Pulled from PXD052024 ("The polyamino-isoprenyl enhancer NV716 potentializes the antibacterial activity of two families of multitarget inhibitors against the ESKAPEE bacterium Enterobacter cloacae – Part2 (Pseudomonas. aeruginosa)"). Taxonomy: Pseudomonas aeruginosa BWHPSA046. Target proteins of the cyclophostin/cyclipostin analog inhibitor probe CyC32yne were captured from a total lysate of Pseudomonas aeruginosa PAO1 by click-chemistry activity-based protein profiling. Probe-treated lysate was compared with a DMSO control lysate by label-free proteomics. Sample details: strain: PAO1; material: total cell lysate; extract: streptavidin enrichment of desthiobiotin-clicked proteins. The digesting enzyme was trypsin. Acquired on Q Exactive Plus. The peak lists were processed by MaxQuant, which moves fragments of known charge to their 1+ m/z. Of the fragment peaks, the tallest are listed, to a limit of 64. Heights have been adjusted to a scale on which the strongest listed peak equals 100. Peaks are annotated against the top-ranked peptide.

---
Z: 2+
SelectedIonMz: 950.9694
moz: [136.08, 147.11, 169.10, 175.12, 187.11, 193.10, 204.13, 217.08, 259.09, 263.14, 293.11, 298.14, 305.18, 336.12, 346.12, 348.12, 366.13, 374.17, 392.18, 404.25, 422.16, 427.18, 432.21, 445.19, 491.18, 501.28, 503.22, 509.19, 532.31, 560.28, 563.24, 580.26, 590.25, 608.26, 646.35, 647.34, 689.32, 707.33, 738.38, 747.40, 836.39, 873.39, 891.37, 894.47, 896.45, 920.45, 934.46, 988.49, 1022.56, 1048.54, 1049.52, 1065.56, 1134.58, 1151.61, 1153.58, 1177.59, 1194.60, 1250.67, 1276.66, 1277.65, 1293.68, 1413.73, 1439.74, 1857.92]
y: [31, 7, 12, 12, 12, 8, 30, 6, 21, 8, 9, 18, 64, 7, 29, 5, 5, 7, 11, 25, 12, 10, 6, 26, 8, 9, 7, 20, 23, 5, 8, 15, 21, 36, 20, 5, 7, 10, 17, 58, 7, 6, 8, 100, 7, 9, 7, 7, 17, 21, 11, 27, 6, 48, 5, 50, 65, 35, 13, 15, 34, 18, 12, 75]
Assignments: {"147.11": "y1 +K", "204.13": "y2 +G", "305.18": "y3 +T", "404.25": "y4 +V", "532.31": "y6 +GA", "646.35": "y7 +N", "747.40": "y8 +T", "894.47": "y9 +F", "1065.56": "y10 +K[Carbamyl]", "1194.60": "y11 +E", "1293.68": "y12 +V", "647.34": "y12^2", "187.11": "b2 +VS", "445.19": "b4 +EE", "608.26": "b5 +Y", "707.33": "b6 +V", "1048.54": "y10-NH3", "1177.59": "y11-NH3", "1276.66": "y12-NH3", "169.10": "b2-H2O", "298.14": "b3-H2O", "427.18": "b4-H2O", "590.25": "b5-H2O", "689.32": "b6-H2O", "580.26": "a5", "217.08": "internal-SE", "259.09": "internal-EE", "263.14": "internal-YV", "293.11": "internal-EY", "346.12": "internal-SEE", "374.17": "internal-EYV-H2O", "392.18": "internal-EYV", "422.16": "internal-EEY", "509.19": "internal-SEEY", "136.08": "imm(Y)"}
Possible peptides:
1) VSEEYVEK[Carbamyl]FTNGAVTGK 0.90
Elemental formula: C83H129N21O30
From protein: ATP synthase subunit alpha (atpA, Q9HT18)
Location: 305-321
Residues the ladder does not order: V1-S2, G12-A13